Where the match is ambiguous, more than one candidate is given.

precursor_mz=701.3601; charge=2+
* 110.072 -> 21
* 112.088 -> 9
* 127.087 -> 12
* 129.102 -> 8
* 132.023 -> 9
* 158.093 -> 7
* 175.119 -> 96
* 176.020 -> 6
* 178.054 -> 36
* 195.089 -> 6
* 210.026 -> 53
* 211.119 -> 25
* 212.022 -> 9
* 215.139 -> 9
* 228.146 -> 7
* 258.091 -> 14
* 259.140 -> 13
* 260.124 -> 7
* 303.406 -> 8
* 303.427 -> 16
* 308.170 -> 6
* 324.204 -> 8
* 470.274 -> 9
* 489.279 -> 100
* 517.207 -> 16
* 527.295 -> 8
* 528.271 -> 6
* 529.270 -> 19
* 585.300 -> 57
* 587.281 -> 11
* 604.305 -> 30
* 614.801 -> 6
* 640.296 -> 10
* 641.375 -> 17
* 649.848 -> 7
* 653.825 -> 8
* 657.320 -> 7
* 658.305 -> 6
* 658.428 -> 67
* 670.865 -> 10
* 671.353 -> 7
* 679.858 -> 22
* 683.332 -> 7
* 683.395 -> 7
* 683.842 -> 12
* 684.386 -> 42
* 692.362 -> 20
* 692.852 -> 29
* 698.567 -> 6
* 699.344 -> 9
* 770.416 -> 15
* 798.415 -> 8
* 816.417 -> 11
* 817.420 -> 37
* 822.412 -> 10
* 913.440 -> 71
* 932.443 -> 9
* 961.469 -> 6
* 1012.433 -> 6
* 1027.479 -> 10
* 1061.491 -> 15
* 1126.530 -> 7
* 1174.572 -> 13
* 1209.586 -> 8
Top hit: ARIEDNVN[Deamidated]NVTR [very strong]
Calculated monoisotopic mass: 1400.7008 Da
Error: +3.5 ppm
Matched intensity: 54%
Measured neutral mass: 1400.706 Da
Order taken from the database: A1-R2, V10-T11
Fragment assignments:
* 110.072 -> 21 <none>
* 112.088 -> 9 <immonium R-NH3>
* 127.087 -> 12 <none>
* 129.102 -> 8 <none>
* 132.023 -> 9 <none>
* 158.093 -> 7 <y1-NH3+>
* 175.119 -> 96 <y1+>
* 176.020 -> 6 <none>
* 178.054 -> 36 <none>
* 195.089 -> 6 <none>
* 210.026 -> 53 <none>
* 211.119 -> 25 <b2-NH3+>
* 212.022 -> 9 <none>
* 215.139 -> 9 <none>
* 228.146 -> 7 <b2+>
* 258.091 -> 14 <none>
* 259.140 -> 13 <y2-NH3+>
* 260.124 -> 7 <none>
* 303.406 -> 8 <none>
* 303.427 -> 16 <none>
* 308.170 -> 6 <none>
* 324.204 -> 8 <b3-NH3+>
* 470.274 -> 9 <b4+>
* 489.279 -> 100 <y4+>
* 517.207 -> 16 <none>
* 527.295 -> 8 <none>
* 528.271 -> 6 <none>
* 529.270 -> 19 <none>
* 585.300 -> 57 <b5+>
* 587.281 -> 11 <y5-NH3+>
* 604.305 -> 30 <y5+>
* 614.801 -> 6 <none>
* 640.296 -> 10 <none>
* 641.375 -> 17 <none>
* 649.848 -> 7 <none>
* 653.825 -> 8 <none>
* 657.320 -> 7 <y11-NH3++>
* 658.305 -> 6 <none>
* 658.428 -> 67 <none>
* 670.865 -> 10 <none>
* 671.353 -> 7 <a6+>
* 679.858 -> 22 <none>
* 683.332 -> 7 <none>
* 683.395 -> 7 <none>
* 683.842 -> 12 <none>
* 684.386 -> 42 <none>
* 692.362 -> 20 <prec-H2O++>
* 692.852 -> 29 <prec-NH3++>
* 698.567 -> 6 <none>
* 699.344 -> 9 <b6+>
* 770.416 -> 15 <a7+>
* 798.415 -> 8 <b7+>
* 816.417 -> 11 <none>
* 817.420 -> 37 <y7+>
* 822.412 -> 10 <none>
* 913.440 -> 71 <b8+>
* 932.443 -> 9 <y8+>
* 961.469 -> 6 <none>
* 1012.433 -> 6 <none>
* 1027.479 -> 10 <b9+>
* 1061.491 -> 15 <y9+>
* 1126.530 -> 7 <none>
* 1174.572 -> 13 <y10+>
* 1209.586 -> 8 <b11-H2O+>

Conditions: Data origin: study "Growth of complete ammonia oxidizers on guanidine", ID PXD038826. Sample source (organism): Candidatus Nitrospira inopinata. The proteins were cleaved with trypsin. Recorded with HCD fragmentation (instrument: Q Exactive HF).